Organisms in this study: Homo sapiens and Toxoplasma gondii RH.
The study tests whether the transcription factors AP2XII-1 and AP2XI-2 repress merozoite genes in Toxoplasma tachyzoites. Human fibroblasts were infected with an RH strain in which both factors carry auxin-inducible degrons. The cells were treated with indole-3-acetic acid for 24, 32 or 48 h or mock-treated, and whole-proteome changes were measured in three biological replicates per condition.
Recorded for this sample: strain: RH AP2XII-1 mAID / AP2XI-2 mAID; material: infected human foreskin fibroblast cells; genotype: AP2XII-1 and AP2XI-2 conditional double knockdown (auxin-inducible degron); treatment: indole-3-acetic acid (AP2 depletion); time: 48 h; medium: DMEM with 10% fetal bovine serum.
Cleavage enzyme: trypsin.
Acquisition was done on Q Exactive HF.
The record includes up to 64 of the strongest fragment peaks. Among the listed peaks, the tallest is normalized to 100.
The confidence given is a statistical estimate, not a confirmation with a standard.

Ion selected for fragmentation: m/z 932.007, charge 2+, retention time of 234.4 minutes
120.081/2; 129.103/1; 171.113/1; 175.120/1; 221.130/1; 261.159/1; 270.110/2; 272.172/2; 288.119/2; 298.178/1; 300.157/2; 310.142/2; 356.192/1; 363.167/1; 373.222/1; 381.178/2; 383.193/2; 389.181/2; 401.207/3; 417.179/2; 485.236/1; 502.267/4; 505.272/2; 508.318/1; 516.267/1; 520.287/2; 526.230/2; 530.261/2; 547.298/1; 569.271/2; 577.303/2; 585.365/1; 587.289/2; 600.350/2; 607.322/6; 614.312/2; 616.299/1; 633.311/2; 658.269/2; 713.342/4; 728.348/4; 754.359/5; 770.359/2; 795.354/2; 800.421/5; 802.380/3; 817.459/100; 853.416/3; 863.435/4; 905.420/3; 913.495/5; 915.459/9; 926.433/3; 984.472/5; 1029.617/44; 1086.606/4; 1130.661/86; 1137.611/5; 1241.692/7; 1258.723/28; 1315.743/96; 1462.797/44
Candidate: LGETFGQTVLPLSFTPR
Certainty: secure, 99%
Modifications: none | Cleavages seen: 13 of 16 | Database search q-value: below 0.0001 | Source protein: Putative splicing factor 3b, subunit 3 (BN1205_024620, B9PGZ9) | Protein's organism: Toxoplasma gondii | Precursor neutral mass: 1861.999 Da | Order not fixed by the main ion series: L1-G2, V9-L10, P11-L12
Ion assignments: 120.08 = imm F; 171.11 = b2; 175.12 = y1; 270.11 = int GET-H2O; 272.17 = y2; 288.12 = int GET; 298.18 = int PLS; 300.16 = b3; 356.19 = y3-NH3; 373.22 = y3; 383.19 = b4-H2O; 401.21 = b4; 520.29 = y4; 530.26 = b5-H2O; 587.29 = b6-H2O; 607.32 = y5; 817.46 = y7; 915.46 = b9-H2O; 1029.62 = y9; 1130.66 = y10; 1241.69 = y11-NH3; 1258.72 = y11; 1315.74 = y12; 1462.80 = y13